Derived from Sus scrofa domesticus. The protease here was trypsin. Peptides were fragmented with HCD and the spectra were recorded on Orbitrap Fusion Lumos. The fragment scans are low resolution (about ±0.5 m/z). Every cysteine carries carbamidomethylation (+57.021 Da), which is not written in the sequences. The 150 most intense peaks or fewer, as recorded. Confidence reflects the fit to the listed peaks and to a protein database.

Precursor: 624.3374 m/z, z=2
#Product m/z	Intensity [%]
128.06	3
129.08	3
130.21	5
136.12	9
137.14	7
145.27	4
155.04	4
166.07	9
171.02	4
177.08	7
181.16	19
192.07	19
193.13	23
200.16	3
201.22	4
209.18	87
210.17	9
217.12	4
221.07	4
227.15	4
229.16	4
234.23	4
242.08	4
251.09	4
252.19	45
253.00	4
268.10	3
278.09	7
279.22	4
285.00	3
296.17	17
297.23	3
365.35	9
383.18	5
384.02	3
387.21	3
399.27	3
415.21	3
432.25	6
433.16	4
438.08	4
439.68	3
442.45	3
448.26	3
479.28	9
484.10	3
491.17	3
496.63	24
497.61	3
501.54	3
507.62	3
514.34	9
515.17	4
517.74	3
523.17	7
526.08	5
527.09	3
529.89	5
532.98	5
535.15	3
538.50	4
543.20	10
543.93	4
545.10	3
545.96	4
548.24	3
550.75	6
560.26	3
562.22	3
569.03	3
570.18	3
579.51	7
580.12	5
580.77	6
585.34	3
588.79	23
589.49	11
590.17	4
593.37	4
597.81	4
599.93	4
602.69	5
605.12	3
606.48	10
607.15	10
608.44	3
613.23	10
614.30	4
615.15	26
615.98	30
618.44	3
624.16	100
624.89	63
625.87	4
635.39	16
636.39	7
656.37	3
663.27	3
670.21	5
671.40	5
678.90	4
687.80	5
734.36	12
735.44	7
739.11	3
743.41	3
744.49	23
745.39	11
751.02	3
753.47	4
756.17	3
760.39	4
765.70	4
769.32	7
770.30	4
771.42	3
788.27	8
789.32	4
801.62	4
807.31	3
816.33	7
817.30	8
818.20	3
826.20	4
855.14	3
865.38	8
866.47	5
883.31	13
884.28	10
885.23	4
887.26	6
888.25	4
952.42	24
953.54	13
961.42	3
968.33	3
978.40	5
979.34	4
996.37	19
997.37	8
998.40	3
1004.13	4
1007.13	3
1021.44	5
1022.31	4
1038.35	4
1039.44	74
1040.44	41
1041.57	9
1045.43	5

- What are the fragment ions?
  m/z 155.04: y1
m/z 252.19: y2
m/z 365.35: y3
m/z 479.28: y4
m/z 635.39: y6
m/z 734.36: y7
m/z 952.42: y9
m/z 1039.44: y10
m/z 588.79: y11(2+)
m/z 209.18: b2
m/z 296.17: b3
m/z 383.18: b4
m/z 514.34: b5
m/z 613.23: b6
m/z 670.21: b7
m/z 769.32: b8
m/z 883.31: b9
m/z 996.37: b10
m/z 278.09: b3-H2O
m/z 978.40: b10-H2O
m/z 181.16: a2
m/z 268.10: a3
m/z 865.38: y8 or b9-H2O
m/z 615.15: parent-H2O(2+)
m/z 515.17: b5 13C
m/z 614.30: b6 13C
m/z 636.39: y6 13C
m/z 735.44: y7 13C
m/z 770.30: b8 13C
m/z 953.54: y9 13C
m/z 997.37: b10 13C
m/z 1040.44: y10 13C

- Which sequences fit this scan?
  AHSSMVGVNLPK(+8)
Estimated probability: 99%

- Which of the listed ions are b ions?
  b2, b3, b4, b5, b6, b7, b8, b9 and b10.

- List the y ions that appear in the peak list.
  y1, y2, y3, y4, y6, y7, y9, y10 and y11.